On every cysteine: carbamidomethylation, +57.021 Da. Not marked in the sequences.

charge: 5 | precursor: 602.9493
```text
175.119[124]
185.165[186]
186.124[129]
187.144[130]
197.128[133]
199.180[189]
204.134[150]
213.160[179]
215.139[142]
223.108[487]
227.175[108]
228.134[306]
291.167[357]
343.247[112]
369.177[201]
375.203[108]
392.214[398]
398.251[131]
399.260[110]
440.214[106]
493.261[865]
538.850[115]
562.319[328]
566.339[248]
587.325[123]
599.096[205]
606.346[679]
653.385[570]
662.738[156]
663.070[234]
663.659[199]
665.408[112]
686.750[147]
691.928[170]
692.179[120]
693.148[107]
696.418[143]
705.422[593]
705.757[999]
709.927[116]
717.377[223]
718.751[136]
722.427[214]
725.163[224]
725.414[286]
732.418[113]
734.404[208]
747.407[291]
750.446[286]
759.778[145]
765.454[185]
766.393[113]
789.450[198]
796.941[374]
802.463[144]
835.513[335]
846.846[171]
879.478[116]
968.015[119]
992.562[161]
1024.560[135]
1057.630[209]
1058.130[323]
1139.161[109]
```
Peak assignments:
ion	m/z
y2 +GK	204.134
y3 +S	291.167
y4 +T	392.214
y5 +T	493.261
y6 +L	606.346
y7 +Q	734.404
y14^2	747.407
y15^2 +V	796.941
y18^2 +NDL	968.015
y19^2 +L	1024.560
b3 +LQR	398.251
b5 +PA	566.339
b6 +V	665.408
b7 +G	722.427
b8 +I	835.513
b10^2 +KL	538.850
b12^2 +ND	653.385
b13^2 +L	709.927
b18^3	662.738
b20^2 +AG	1057.630
b20^3	705.422
b21^2 +Y	1139.161
b21^3	759.778
b22^3 +Q	802.463
y2-H2O	186.124
y7-NH3	717.377
LV-CO internal	185.165
LT-CO internal	187.144
LT-H2O internal	197.128
LV internal	213.160
LT internal	215.139
LN internal	228.134
b18^3 isotope	663.070
b20^3 isotope	705.757
b20^2 isotope	1058.130
Possible identities:
#1 LQRPAVGIKLNDLVARLQAGYQLTTSGK	0.99
Formula: C133H228N40O39 | Mass error: +0.5 ppm | Explained intensity: 66% | Bonds covered: 18 of 27 | Protein match: Coatomer subunit alpha (alphaCOP, O77285) | Organism: Drosophila melanogaster

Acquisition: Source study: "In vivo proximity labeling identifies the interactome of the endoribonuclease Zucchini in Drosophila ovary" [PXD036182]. Sample: Drosophila melanogaster. Recorded for this sample: material: ovary; genotype: transgenic Zucchini-TurboID; treatment: bait: Zucchini-TurboID; extract: streptavidin-enriched biotinylated peptides. The protease here was trypsin. Acquired on Orbitrap Eclipse with HCD.